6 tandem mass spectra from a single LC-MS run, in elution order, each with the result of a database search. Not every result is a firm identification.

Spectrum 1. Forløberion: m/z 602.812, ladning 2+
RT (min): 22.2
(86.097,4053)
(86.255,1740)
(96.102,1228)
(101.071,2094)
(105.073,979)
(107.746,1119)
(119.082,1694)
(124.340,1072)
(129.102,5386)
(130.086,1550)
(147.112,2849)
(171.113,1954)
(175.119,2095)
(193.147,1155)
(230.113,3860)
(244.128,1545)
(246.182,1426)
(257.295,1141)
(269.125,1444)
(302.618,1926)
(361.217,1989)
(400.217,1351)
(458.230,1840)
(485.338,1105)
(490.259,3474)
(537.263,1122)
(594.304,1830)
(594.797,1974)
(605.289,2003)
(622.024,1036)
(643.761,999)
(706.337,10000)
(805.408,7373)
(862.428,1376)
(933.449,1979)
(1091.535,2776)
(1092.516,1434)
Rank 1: no peptide assigned
Precursor neutral mass: 1203.609 Da

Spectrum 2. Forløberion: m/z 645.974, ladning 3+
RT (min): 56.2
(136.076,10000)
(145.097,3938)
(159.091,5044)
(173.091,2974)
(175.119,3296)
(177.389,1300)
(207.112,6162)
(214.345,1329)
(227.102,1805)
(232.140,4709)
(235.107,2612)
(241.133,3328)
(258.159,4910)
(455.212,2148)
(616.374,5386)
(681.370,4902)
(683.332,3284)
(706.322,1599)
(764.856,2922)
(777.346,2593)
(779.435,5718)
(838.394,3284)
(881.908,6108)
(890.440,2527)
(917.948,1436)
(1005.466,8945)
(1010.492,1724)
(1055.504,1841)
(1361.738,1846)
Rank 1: TASFYYSRPSEWLDGR via the M+1 peak
Conf.: fairly high, 90%
Modifications: none | Backbone bonds with an ion: 6 of 15 | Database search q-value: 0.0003 | Precursor neutral mass: 1934.900 Da (M+1 peak)
Assignments:
(136.076,10000) = imm(Y)
(145.097,3938) = a(2)
(159.091,5044) = imm(W)
(173.091,2974) = b(2)
(175.119,3296) = y(1)
(177.389,1300) = unassigned
(207.112,6162) = SF-CO internal
(214.345,1329) = unassigned
(227.102,1805) = unassigned
(232.140,4709) = y(2)
(235.107,2612) = SF internal
(241.133,3328) = unassigned
(258.159,4910) = unassigned
(455.212,2148) = unassigned
(616.374,5386) = unassigned
(681.370,4902) = unassigned
(683.332,3284) = y(11)++
(706.322,1599) = unassigned
(764.856,2922) = y(12)++
(777.346,2593) = unassigned
(779.435,5718) = unassigned
(838.394,3284) = y(13)++
(881.908,6108) = y(14)++
(890.440,2527) = unassigned
(917.948,1436) = unassigned
(1005.466,8945) = unassigned
(1010.492,1724) = unassigned
(1055.504,1841) = b(9)-H2O
(1361.738,1846) = unassigned

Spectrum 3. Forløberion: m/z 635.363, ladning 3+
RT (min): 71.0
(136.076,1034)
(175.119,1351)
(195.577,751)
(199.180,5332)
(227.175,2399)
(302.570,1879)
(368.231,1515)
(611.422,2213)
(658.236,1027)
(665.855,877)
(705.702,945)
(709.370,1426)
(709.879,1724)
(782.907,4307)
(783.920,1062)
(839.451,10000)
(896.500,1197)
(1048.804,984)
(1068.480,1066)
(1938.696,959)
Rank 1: LIIFSRP[Oxidation]M[Oxidation]STDLLPIR
Conf.: very low, 35%
Precursor neutral mass: 1903.067 Da
Assignments:
(136.076,1034) = unassigned
(175.119,1351) = y(1)
(195.577,751) = unassigned
(199.180,5332) = a(2)
(227.175,2399) = b(2)
(302.570,1879) = unassigned
(368.231,1515) = y(3)-NH3
(611.422,2213) = y(5)
(658.236,1027) = unassigned
(665.855,877) = y(11)++
(705.702,945) = unassigned
(709.370,1426) = y(12)++
(709.879,1724) = unassigned
(782.907,4307) = y(13)++
(783.920,1062) = unassigned
(839.451,10000) = y(14)++
(896.500,1197) = unassigned
(1048.804,984) = unassigned
(1068.480,1066) = unassigned
(1938.696,959) = unassigned

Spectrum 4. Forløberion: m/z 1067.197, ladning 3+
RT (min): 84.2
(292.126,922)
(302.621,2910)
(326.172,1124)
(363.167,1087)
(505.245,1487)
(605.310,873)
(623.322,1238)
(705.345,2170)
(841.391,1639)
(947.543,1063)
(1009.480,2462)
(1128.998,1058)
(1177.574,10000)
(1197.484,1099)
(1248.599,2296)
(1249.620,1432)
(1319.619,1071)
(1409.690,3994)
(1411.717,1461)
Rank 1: TGGFLFPILSQAYQN[Deamidated]GPSAAPAPAGGQFGYGR via the M+1 peak
Conf.: low, 40%
Close rivals: TGGFLFPILSQAYQNGPSAAPAPAGGQFGYGR via the M+2 peak - very low, 15%
The extra dalton could be deamidation or an isotope peak.
Precursor neutral mass: 3198.569 Da (M+1 peak)
Assignments, assuming the first:
(292.126,922) = YQ internal
(302.621,2910) = unassigned
(326.172,1124) = unassigned
(363.167,1087) = b(4)
(505.245,1487) = y(10)++
(605.310,873) = b(6)-H2O
(623.322,1238) = b(6)
(705.345,2170) = unassigned
(841.391,1639) = y(8)
(947.543,1063) = unassigned
(1009.480,2462) = y(10)
(1128.998,1058) = unassigned
(1177.574,10000) = y(12)
(1197.484,1099) = unassigned
(1248.599,2296) = y(13)
(1249.620,1432) = unassigned
(1319.619,1071) = unassigned
(1409.690,3994) = y(28)-H2O++
(1411.717,1461) = unassigned

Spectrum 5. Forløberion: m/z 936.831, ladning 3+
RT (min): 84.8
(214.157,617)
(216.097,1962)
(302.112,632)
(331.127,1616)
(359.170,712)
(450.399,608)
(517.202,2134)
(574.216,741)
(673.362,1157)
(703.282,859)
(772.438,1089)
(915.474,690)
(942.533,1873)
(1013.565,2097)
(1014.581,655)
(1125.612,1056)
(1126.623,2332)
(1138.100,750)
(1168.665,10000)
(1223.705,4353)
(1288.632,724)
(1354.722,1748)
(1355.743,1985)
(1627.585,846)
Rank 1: QETFAFNKETQLFPIAGLVAAELNR via the M+1 peak
Conf.: low, 60%
Precursor neutral mass: 2807.471 Da (M+1 peak)
Assignments:
(214.157,617) = unassigned
(216.097,1962) = unassigned
(302.112,632) = unassigned
(331.127,1616) = unassigned
(359.170,712) = unassigned
(450.399,608) = unassigned
(517.202,2134) = unassigned
(574.216,741) = unassigned
(673.362,1157) = y(6)
(703.282,859) = unassigned
(772.438,1089) = y(7)
(915.474,690) = unassigned
(942.533,1873) = y(9)
(1013.565,2097) = y(10)
(1014.581,655) = unassigned
(1125.612,1056) = unassigned
(1126.623,2332) = unassigned
(1138.100,750) = unassigned
(1168.665,10000) = unassigned
(1223.705,4353) = y(12)
(1288.632,724) = unassigned
(1354.722,1748) = unassigned
(1355.743,1985) = unassigned
(1627.585,846) = unassigned

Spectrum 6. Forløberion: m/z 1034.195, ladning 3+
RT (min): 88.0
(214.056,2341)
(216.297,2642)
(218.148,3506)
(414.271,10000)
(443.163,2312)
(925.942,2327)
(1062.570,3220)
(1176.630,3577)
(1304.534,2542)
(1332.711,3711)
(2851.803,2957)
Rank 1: QYSPM[Oxidation]AVSDMVPLIFAGVNGYLDSIPVAK via the M+2 peak
Conf.: very low, 30%
Close rivals: QYSPMAVSDM[Oxidation]VPLIFAGVNGYLDSIPVAK via the M+2 peak - very low, 30%
Localization is not certain.
Precursor neutral mass: 3099.563 Da (M+2 peak)
Assignments, assuming the first:
(214.056,2341) = unassigned
(216.297,2642) = unassigned
(218.148,3506) = y(2)
(414.271,10000) = y(4)
(443.163,2312) = unassigned
(925.942,2327) = unassigned
(1062.570,3220) = y(10)
(1176.630,3577) = y(11)
(1304.534,2542) = unassigned
(1332.711,3711) = y(13)
(2851.803,2957) = unassigned

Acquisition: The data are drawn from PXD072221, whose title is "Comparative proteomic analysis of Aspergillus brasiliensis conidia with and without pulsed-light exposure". The biological material was derived from Aspergillus brasiliensis CBS 101740. Recorded for this sample: strain: CBS 101740; material: conidia; treatment: untreated control; dose: 0 J/cm2. Digestion protease: trypsin. Source instrument: Q Exactive HF.